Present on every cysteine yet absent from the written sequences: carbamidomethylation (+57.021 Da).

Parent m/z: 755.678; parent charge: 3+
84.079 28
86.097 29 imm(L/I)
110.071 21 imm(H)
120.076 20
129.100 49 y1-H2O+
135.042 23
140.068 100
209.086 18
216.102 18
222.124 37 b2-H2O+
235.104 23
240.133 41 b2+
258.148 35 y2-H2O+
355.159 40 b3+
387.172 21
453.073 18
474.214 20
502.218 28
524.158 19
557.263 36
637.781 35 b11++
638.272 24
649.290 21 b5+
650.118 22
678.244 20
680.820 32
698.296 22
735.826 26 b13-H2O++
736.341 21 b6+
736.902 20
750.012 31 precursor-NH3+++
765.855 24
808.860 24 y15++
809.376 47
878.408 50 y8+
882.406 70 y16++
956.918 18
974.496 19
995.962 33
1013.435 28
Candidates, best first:
- [Gln->pyro-Glu]-QKDFFSGETNHITGSDLEEK, probability 90%
Chemical formula: C98H145N25O37; Intensity explained: 44%; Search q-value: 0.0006; Species: Haloferax mediterranei

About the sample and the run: Sample organism: Haloferax mediterranei ATCC 33500. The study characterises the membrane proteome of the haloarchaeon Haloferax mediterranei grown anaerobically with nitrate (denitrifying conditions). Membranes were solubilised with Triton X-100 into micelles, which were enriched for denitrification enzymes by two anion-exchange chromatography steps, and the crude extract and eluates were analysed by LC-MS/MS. Recorded for this sample: strain: R-4 (ATCC 33500); material: membrane fraction (detergent micelles); genotype: wild type; treatment: anaerobic with 50 mM nitrate (denitrifying); time: 6 days anaerobic incubation; medium: 20% salt water with 0.5% yeast extract; extract: Triton X-100 solubilised membrane proteins; method: reversed-phase peptide LC, positive ESI QTOF, Auto MS/MS. Digestion of the proteins employed trypsin. Precursor fragmentation: CID.